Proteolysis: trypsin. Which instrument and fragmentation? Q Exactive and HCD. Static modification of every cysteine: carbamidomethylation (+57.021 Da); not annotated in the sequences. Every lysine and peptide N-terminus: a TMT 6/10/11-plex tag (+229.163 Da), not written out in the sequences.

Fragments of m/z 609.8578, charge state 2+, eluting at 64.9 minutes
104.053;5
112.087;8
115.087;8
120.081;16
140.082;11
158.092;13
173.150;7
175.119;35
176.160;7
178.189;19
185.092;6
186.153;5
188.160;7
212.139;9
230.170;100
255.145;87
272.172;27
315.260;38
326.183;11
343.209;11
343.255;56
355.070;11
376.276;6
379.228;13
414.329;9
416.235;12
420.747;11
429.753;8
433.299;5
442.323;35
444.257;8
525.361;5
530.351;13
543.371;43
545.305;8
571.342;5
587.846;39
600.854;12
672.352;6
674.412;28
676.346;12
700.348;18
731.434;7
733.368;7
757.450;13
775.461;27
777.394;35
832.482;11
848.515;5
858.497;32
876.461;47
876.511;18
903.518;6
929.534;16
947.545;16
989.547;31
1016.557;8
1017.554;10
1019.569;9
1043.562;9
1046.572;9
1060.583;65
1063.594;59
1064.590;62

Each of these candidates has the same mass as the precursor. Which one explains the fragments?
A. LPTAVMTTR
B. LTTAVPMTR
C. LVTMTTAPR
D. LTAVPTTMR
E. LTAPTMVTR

C; LVTMTTAPR.

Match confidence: very strong
Ion assignments:
  104.053 M immonium
  112.087 R-NH3 immonium
  158.092 y1-NH3
  175.119 y1
  230.170 intact tag
  255.145 y2-NH3
  272.172 y2
  315.260 a1
  326.183 y3-NH3
  343.209 y3
  343.255 b1
  414.329 a2
  442.323 b2
  444.257 y4
  525.361 b3-H2O
  543.371 b3
  545.305 y5
  600.854 precursor-H2O++
  674.412 b4
  676.346 y6
  757.450 b5-H2O
  775.461 b5
  777.394 y7
  848.515 a6
  858.497 b6-H2O
  876.461 y8
  876.511 b6
  929.534 b7-H2O
  947.545 b7